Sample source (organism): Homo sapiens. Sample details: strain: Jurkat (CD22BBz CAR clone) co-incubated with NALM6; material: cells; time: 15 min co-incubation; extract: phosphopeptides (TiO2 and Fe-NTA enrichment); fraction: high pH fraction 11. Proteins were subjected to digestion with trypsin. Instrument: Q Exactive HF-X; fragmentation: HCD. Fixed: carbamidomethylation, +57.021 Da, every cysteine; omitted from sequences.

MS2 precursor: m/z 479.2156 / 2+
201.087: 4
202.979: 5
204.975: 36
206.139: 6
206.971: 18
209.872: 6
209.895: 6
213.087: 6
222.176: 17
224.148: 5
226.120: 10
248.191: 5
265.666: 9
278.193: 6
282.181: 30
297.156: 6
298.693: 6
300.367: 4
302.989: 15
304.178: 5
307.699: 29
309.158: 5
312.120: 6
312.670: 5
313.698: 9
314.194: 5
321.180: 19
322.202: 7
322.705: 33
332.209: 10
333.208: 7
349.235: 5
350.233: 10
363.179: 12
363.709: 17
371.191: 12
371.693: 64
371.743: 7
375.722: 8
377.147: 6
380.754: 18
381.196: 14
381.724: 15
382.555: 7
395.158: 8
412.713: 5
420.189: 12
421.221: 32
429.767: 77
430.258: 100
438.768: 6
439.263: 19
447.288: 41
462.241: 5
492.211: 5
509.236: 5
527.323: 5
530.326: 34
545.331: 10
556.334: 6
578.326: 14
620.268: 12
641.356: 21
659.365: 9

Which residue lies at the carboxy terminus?
K (lysine).

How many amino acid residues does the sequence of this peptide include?
Length: 8 residues.

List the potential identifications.
EAET[Phospho]PQAK[Label:2H(4)], probability 99%

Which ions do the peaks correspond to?
m/z 222.18: y2
m/z 350.23: y3
m/z 447.29: y4
m/z 224.15: y4^2+
m/z 201.09: b2
m/z 333.21: y3-NH3
m/z 430.26: y4-NH3
m/z 530.33: y5-H3PO4
m/z 265.67: y5-H3PO4^2+
m/z 659.37: y6-H3PO4
m/z 312.12: b3-H2O
m/z 297.16: int(PQA)

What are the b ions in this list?
b2.

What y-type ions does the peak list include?
y2, y3 and y4.

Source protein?
Nucleolar and coiled-body phosphoprotein 1 (NOLC1, Q14978), residues 594 to 601.

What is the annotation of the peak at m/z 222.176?
m/z 222.176 is assigned as y2, that is, the last 2 residues (AK), charge 1+.